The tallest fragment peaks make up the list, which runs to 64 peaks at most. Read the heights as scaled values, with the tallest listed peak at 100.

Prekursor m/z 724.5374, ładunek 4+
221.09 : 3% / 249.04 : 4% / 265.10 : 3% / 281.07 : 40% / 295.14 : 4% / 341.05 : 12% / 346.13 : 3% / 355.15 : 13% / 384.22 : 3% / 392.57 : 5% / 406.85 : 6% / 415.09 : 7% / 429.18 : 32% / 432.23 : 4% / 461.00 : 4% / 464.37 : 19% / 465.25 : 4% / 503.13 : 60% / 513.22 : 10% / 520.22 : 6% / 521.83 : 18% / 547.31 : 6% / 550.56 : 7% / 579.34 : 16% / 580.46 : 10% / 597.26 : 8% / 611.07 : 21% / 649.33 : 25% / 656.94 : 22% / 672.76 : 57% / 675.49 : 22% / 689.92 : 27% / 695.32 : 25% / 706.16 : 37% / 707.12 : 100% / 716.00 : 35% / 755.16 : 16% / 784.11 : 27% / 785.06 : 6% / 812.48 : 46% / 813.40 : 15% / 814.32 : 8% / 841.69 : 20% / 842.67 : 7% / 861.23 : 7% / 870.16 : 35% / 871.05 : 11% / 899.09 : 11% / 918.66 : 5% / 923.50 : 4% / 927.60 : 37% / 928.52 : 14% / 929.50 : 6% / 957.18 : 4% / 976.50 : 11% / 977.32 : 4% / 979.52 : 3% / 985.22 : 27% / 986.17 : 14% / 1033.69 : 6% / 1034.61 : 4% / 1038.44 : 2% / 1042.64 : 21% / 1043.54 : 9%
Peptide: M[+15.9949]KDEEYDDDDDNSNVDYYNVAH[+57.0215]R (prob. 45%); M[+15.9949]KDEEYDDDDDNSNVD[+57.0215]YYNVAHR (prob. 10%); something else (prob. 45%)
The site of the modification is ambiguous.
Precursor neutral mass: 2894.120 Da
Ion assignments (top candidate):
y7: 979.52
y12(2+): 755.16
y14(2+): 870.16
y16(2+): 985.22
b4: 520.22
b5: 649.33
b6(2+): 406.85
b7(2+): 464.37
b8(2+): 521.83
b9(2+): 579.34
b6 or y13(2+): 812.48
b7 or y15(2+): 927.60
y17(2+) or b8: 1042.64

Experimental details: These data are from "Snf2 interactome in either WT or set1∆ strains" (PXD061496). Sample: Saccharomyces cerevisiae. Sample details: material: Snf2-GFP affinity purification; extract: GFP nanobody pull-down, in-gel trypsin digest. Digestion was done with trypsin. MS/MS acquired on Orbitrap Fusion. Low-resolution MS/MS; allow 0.5 m/z on fragment masses.